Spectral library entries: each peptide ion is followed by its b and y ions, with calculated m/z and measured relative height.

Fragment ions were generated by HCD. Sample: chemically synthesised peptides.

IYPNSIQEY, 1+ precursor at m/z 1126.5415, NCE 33
[182.0812, 38] (y1)
[277.1547, 18] (b2)
[311.1237, 5] (y2)
[439.1823, 29] (y3)
[575.2824, 14] (b5)
[639.2985, 6] (y5)
[688.3665, 14] (b6)
[850.3941, 100] (y7)
[945.4677, 4] (b8)
[1013.4575, 8] (y8)

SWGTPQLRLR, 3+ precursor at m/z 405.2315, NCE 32
[175.1190, 13] (y1)
[274.1186, 9] (b2)
[288.2030, 3] (y2)
[331.1401, 1] (b3)
[391.7534, 34] (y6(2+))
[442.2773, 6] (y7(2+))
[470.7880, 100] (y8(2+))
[557.3882, 2] (y4)
[563.8276, 7] (y9(2+))
[782.4995, 5] (y6)

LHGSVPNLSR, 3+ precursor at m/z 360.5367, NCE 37
[175.1190, 52] (y1)
[251.1503, 100] (b2)
[262.1510, 50] (y2)
[293.6690, 3] (y5(2+))
[308.1717, 41] (b3)
[353.1876, 7] (b7(2+))
[375.2350, 42] (y3)
[395.2037, 32] (b4)
[489.2780, 59] (y4)
[494.2722, 18] (b5)
[586.3307, 14] (y5)

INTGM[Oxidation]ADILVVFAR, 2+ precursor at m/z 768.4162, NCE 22
[175.1190, 10] (y1)
[228.1343, 51] (b2)
[246.1561, 21] (y2)
[329.1819, 29] (b3)
[386.2034, 7] (b4)
[393.2245, 74] (y3)
[492.2929, 72] (y4)
[533.2388, 18] (b5)
[575.8181, 7] (y10(2+))
[591.3613, 38] (y5)
[604.2759, 10] (b6)
[654.8527, 100] (y12(2+))
[704.4454, 46] (y6)
[711.8741, 43] (y13(2+))
[719.3029, 14] (b7)
[817.5294, 19] (y7)
[832.3869, 14] (b8)
[932.5564, 32] (y8)
[945.4710, 10] (b9)
[1003.5935, 37] (y9)
[1044.5394, 16] (b10)
[1143.6078, 16] (b11)
[1150.6289, 15] (y10)
[1207.6504, 35] (y11)
[1290.6763, 5] (b12)
[1308.6980, 36] (y12)
[1361.7134, 2] (b13)
[1422.7410, 1] (y13)

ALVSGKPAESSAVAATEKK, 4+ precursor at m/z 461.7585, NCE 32
[147.1128, 7] (y1)
[185.1284, 65] (b2)
[253.1527, 2] (y4(2+))
[275.2078, 24] (y2)
[284.1969, 5] (b3)
[288.6712, 3] (y5(2+))
[324.1898, 13] (y6(2+))
[371.2289, 1] (b4)
[373.7240, 11] (y7(2+))
[409.2425, 5] (y8(2+))
[430.2296, 4] (y13(3+))
[452.7585, 3] (y9(2+))
[496.2746, 5] (y10(2+))
[505.2980, 25] (y4)
[520.9458, 13] (y16(3+))
[553.9686, 6] (y17(3+))
[560.7958, 2] (y11(2+))
[576.3351, 48] (y5)
[596.3144, 3] (y12(2+))
[644.8408, 48] (y13(2+))
[647.3723, 100] (y6)
[670.3644, 1] (b15(2+))
[708.8883, 3] (y14(2+))
[737.3990, 12] (y15(2+))
[746.4407, 34] (y7)
[780.9150, 23] (y16(2+))
[817.4778, 12] (y8)
[904.5098, 7] (y9)
[991.5419, 8] (y10)
[1120.5845, 5] (y11)
[1191.6216, 4] (y12)
[1288.6743, 9] (y13)

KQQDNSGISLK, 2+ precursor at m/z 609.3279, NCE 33
[147.1128, 87] (y1)
[257.1608, 26] (b2)
[260.1969, 46] (y2)
[347.2289, 100] (y3)
[351.1643, 6] (b6(2+))
[379.6750, 4] (b7(2+))
[385.2194, 13] (b3)
[460.3130, 11] (y4)
[479.7331, 13] (b9(2+))
[500.2463, 22] (b4)
[517.3344, 28] (y5)
[536.2751, 43] (b10(2+))
[545.2804, 9] (y10(2+))
[604.3665, 30] (y6)
[614.2892, 4] (b5)
[701.3213, 6] (b6)
[718.4094, 48] (y7)
[758.3428, 37] (b7)
[833.4363, 52] (y8)
[871.4268, 31] (b8)
[958.4589, 35] (b9)
[961.4949, 85] (y9)
[1071.5430, 26] (b10)
[1089.5535, 50] (y10)

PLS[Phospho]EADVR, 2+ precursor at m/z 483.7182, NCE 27
[175.1190, 16] (y1)
[211.1441, 18] (b2)
[274.1874, 100] (y2)
[378.1425, 5] (b3)
[460.2514, 9] (y4)
[589.2940, 7] (y5)
[693.2491, 28] (b6)
[756.2924, 18] (y6)
[869.3765, 6] (y7)

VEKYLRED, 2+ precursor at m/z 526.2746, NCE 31
[229.1183, 32] (b2)
[357.2133, 4] (b3)
[412.2191, 72] (y6(2+))
[419.1885, 8] (y3)
[459.7558, 5] (b7(2+))
[476.7404, 27] (y7(2+))
[520.2766, 12] (b4)
[532.2725, 32] (y4)
[695.3359, 100] (y5)
[823.4308, 69] (y6)
[952.4734, 27] (y7)

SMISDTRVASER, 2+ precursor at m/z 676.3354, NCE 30
[175.1190, 29] (y1)
[219.0798, 15] (b2)
[332.1638, 4] (b3)
[391.1936, 3] (y3)
[409.7276, 100] (y7(2+))
[419.1959, 1] (b4)
[462.2307, 5] (y4)
[467.2411, 2] (y8(2+))
[510.7571, 4] (y9(2+))
[561.2991, 5] (y5)
[567.2991, 2] (y10(2+))
[791.3716, 2] (b7)
[890.4400, 2] (b8)
[961.4772, 4] (b9)
[1177.5518, 14] (b11)

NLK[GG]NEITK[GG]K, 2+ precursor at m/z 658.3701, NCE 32
[147.1128, 20] (y1)
[228.1343, 11] (b2)
[357.1825, 5] (b5(2+))
[389.2507, 23] (y2)
[470.2722, 44] (b3)
[490.2984, 43] (y3)
[544.8066, 51] (y7(2+))
[584.3151, 7] (b4)
[601.3486, 58] (y8(2+))
[603.3824, 26] (y4)
[713.3577, 6] (b5)
[732.4250, 29] (y5)
[826.4418, 5] (b6)
[846.4680, 100] (y6)
[927.4894, 3] (b7)
[1088.6058, 58] (y7)
[1169.6273, 6] (b8)